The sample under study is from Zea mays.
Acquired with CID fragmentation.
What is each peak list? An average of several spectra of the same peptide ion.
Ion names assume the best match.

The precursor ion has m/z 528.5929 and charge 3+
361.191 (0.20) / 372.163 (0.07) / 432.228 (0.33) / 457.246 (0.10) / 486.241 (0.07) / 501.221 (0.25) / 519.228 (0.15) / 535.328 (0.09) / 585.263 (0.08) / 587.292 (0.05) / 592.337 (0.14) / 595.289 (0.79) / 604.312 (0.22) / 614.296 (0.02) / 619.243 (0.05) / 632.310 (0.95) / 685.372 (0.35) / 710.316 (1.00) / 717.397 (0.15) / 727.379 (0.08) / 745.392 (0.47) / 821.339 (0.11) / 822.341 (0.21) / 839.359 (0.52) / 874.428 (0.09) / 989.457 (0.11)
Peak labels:
* 361.191 = y_2 +WR
* 432.228 = y_3 +A
* 595.289 = y_4 +Y
* 710.316 = y_5 +D
* 839.359 = y_6 +E
* 372.163 = b_3 +FHS
* 519.228 = b_4 +F
* 632.310 = b_5 +L
* 745.392 = b_6 +L
* 874.428 = b_7 +E
* 989.457 = b_8 +D
* 821.339 = y_6-H2O
* 822.341 = y_6-NH3
* 501.221 = b_4-H2O
* 614.296 = b_5-H2O
* 727.379 = b_6-H2O
* 604.312 = a_5
* 717.397 = a_6
Ranking:
#1 FHSFLLEDYAWR - 0.99
Monoisotopic mass: 1582.7569 Da | Explained intensity: 86% | Backbone bonds with an ion: 8 of 11 | Stretches of unproven order: F1-S3, W11-R12